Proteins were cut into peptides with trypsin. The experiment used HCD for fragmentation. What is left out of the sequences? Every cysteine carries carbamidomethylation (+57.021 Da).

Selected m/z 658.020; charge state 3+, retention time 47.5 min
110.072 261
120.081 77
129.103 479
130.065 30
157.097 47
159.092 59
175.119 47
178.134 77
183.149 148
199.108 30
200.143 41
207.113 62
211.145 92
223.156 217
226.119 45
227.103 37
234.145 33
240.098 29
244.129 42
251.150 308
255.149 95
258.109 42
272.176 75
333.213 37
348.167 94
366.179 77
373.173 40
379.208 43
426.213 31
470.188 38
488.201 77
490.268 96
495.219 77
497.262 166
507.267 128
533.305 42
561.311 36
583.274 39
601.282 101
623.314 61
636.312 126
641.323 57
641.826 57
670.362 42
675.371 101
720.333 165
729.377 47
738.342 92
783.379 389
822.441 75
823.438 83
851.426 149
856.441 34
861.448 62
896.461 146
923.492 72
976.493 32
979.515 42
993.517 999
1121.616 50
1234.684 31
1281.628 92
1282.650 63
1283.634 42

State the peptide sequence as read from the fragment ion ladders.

The precursor ion (m/z 658.020, charge 3+) has a neutral mass of 1971.038 Da.

y series (read from the C-terminus; start 19.018, water plus a proton):
y1 175.119: +156.101 = R
y3 379.208: +204.089 = possibly F + G (order not shown)
y4 507.267: +128.059 = Q
y5 636.312: +129.045 = E
y6 783.379: +147.067 = F
y7 896.461: +113.082 = L/I
y8 993.517: +97.056 = P
y9 1121.616: +128.099 = K
y10 1234.684: +113.068 = L/I
Whole peptide (MH+) minus the last y ion: 737.36 = an unread stretch

b ions in order from the N-terminus, measured from a proton (1.007):
b2 251.150: +250.143 = possibly H + L/I (order not shown)
b3 366.179: +115.029 = D
b4 495.219: +129.040 = E
b5 623.314: +128.095 = K
b6 738.342: +115.028 = D
b7 851.426: +113.084 = L/I
b8 979.515: +128.089 = K

Result: {250.143}DEKDLKPLFEQ{204.089}R, incomplete where a mass is shown. L stands for leucine or isoleucine, which have the same mass.

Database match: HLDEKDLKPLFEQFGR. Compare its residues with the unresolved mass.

HL accounts for the 250.143 gap (calc. 250.143).
FG accounts for the 204.089 gap (calc. 204.090).
Peptide mass: 1971.021 Da (calculated).

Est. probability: 90%
Fragment assignments: y8 = 993.517; y6 = 783.379; b2 = 251.150; imm. H = 110.072; a2 = 223.156; y8^2+ = 497.262; b6-H2O = 720.333; b7 = 851.426; internal-PL-CO = 183.149; y7 = 896.461; y4 = 507.267; y5 = 636.312; y11^2+ = 675.371; b8^2+ = 490.268; b3-H2O = 348.167; internal-PL = 211.145; b6 = 738.342; internal-DEKD = 488.201; b3 = 366.179; imm. F = 120.081; b4 = 495.219; y14^2+ = 861.448; b5 = 623.314; y9 = 1121.616; y1 = 175.119; y3 = 379.208; internal-EQ = 258.109; internal-KD = 244.129; b8 = 979.515; internal-DEK = 373.173; y9^2+ = 561.311; y8-NH3 = 976.493; y10 = 1234.684; b7^2+ = 426.213; internal-EQ-H2O = 240.098